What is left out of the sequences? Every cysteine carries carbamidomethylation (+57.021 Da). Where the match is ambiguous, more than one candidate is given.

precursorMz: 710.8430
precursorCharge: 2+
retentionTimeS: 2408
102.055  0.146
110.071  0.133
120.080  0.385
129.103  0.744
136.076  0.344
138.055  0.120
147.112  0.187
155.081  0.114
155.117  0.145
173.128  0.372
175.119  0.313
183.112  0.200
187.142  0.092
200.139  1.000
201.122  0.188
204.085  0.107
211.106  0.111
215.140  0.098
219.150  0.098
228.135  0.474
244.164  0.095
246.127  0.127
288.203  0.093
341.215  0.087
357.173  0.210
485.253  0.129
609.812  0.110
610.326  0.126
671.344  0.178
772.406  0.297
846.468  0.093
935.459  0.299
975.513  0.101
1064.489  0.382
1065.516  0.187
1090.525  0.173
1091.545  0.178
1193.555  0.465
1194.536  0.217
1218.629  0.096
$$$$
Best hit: NLEEYTSVYFR - 99%
Modifications: none
Elemental formula: C65H93N15O21
Calculated mass: 1419.6670 Da
Bonds covered: 7 of 10
Labelled peaks: imm E (102.055); imm F (120.080); imm Y (136.076); y1 (175.119); a2 (200.139); b2-NH3 (211.106); b2 (228.135); b3 (357.173); y3 (485.253); y5 (671.344); y6 (772.406); y7 (935.459); y8 (1064.489); y9 (1193.555)

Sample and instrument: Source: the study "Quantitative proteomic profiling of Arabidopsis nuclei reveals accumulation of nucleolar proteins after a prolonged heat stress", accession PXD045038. Sampled organism(s): Arabidopsis thaliana. Sample details: strain: Col-0; material: seedling nuclei; time: 15-day-old seedlings; medium: MS medium with 1% sucrose; extract: nuclear protein extract. Protease: trypsin. Mass spectrometer used: Q Exactive Plus.